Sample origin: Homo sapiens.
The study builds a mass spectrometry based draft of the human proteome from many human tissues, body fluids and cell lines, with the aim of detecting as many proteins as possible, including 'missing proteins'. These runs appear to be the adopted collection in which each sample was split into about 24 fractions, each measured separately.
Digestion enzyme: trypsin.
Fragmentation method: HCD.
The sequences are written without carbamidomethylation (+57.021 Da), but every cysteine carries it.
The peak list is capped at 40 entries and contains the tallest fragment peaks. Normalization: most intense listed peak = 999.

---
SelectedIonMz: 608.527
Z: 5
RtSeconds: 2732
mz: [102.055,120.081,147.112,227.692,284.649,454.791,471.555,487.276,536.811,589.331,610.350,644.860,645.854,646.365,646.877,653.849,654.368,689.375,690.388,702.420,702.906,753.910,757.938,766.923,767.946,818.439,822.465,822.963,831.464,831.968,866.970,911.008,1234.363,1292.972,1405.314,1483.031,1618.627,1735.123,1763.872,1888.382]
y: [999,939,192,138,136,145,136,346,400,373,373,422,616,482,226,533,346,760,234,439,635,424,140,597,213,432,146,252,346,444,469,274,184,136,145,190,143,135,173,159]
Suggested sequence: FRQARSQVVFSAEELIYPDRRLETK
Reliability: 0.90
Modified residues: none
Molecular formula: C135H216N40O40
Theoretical neutral mass: 3037.6098 Da
Protein match: Procollagen-lysine,2-oxoglutarate 5-dioxygenase 1 (PLOD1, Q02809)
Location: 117-141
Observed mass: 3037.599 Da
Stretches of unproven order: F1-V8, E14-L15, Y17-T24
Identified fragments: Imm-E = 102.055; Imm-F = 120.081; y1 = 147.112; b8^2+ = 487.276; b9^2+ = 536.811; y9^2+ = 589.331; b10^2+ = 610.350; b11-18^2+ = 644.860; y10^2+ = 645.854; b11^2+ = 653.849; b12^2+ = 689.375; y12^2+ = 766.923; y14^2+ = 866.970